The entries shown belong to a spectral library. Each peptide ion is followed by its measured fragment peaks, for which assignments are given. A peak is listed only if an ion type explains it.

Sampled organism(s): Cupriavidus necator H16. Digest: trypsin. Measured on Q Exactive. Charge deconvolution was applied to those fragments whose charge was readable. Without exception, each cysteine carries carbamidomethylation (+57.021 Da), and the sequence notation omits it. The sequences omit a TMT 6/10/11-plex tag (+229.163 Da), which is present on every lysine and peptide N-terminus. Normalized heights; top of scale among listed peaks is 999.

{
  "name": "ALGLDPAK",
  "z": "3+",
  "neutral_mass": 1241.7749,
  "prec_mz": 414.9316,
  "data": [[141.103,179,"int PA-CO"],[143.119,68,"int LG-CO"],[169.098,59,"int PA"],[171.114,50,"int LG"],[185.093,68,"int DP-CO"],[213.088,29,"int DP"],[229.120,26,"int LD"],[230.171,420,"cleaved tag"],[273.214,159,"a_1+"],[301.209,385,"b_1+"],[376.277,707,"y_1+"],[386.298,73,"a_2+"],[447.315,999,"y_2+"],[471.315,941,"b_3+"],[544.368,960,"y_3+"],[556.404,149,"a_4+"],[584.399,245,"b_4+"],[699.426,441,"b_5+"]]
}
Est. probability: 0.99

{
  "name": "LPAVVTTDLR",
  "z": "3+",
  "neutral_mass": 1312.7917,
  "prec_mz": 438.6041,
  "data": [[112.088,45,"R-NH3 immonium"],[158.094,84,"y_1-NH3+"],[169.098,46,"int PA"],[173.130,48,"int VT-CO"],[175.120,327,"y_1+"],[201.125,84,"int VT"],[230.172,366,"cleaved tag"],[271.178,73,"y_2-NH3+"],[288.205,999,"y_2+"],[315.261,153,"a_1+"],[318.132,42,"int TTD"],[343.256,568,"b_1+"],[403.233,71,"y_3+"],[440.309,115,"b_2+"],[483.352,152,"a_3+"],[504.280,105,"y_4+"],[511.347,803,"b_3+"],[582.421,147,"a_4+"],[605.328,344,"y_5+"],[610.415,461,"b_4+"],[704.397,148,"y_6+"],[709.482,29,"b_5+"]]
}
Est. probability: 0.99

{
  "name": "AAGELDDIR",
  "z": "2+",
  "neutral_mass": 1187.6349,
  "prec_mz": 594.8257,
  "data": [[112.088,37,"R-NH3 immonium"],[158.093,69,"y_1-NH3+"],[175.120,312,"y_1+"],[230.172,377,"cleaved tag"],[271.178,70,"y_2-NH3+"],[273.214,66,"a_1+"],[288.205,999,"y_2+"],[301.209,123,"b_1+"],[372.246,74,"b_2+"],[403.232,90,"y_3+"],[558.311,158,"b_4+"],[671.394,37,"b_5+"],[786.421,120,"b_6+"],[888.446,41,"y_8+"],[901.449,392,"b_7+"],[1188.648,315,"p+"]]
}
Est. probability: 0.99

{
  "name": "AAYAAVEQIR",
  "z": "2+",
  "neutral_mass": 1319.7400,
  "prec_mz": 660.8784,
  "data": [[101.072,49,"Q immonium"],[102.056,29,"E immonium"],[112.088,28,"R-NH3 immonium"],[136.076,32,"Y immonium"],[158.093,69,"y_1-NH3+"],[175.120,243,"y_1+"],[230.172,315,"cleaved tag"],[240.099,22,"int EQ-H2O"],[258.110,20,"int EQ"],[271.178,49,"y_2-NH3+"],[273.214,91,"a_1+"],[288.205,29,"y_2+"],[301.209,143,"b_1+"],[306.146,23,"int AYA"],[344.251,39,"a_2+"],[372.246,93,"b_2+"],[416.264,72,"y_3+"],[507.314,27,"a_3+"],[535.310,73,"b_3+"],[606.346,115,"b_4+"],[677.384,252,"b_5+"],[715.411,36,"y_6+"],[776.452,120,"b_6+"],[786.448,60,"y_7+"],[905.496,100,"b_7+"],[949.512,66,"y_8+"],[1020.550,101,"y_9+"],[1033.553,45,"b_8+"],[1320.750,999,"p+"]]
}
Est. probability: 0.99

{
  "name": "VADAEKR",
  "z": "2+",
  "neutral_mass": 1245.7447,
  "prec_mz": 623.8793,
  "data": [[112.088,47,"R-NH3 immonium"],[158.093,25,"y_1-NH3+"],[175.120,165,"y_1+"],[230.171,356,"cleaved tag"],[301.245,69,"a_1+"],[329.240,57,"b_1+"],[400.277,24,"b_2+"],[515.305,110,"b_3+"],[532.379,91,"y_2+"],[586.345,25,"b_4+"],[614.878,38,"p-H2O++"],[715.383,44,"b_5+"],[732.459,182,"y_4+"],[918.523,61,"y_6+"],[1246.758,999,"p+"]]
}
Est. probability: 0.99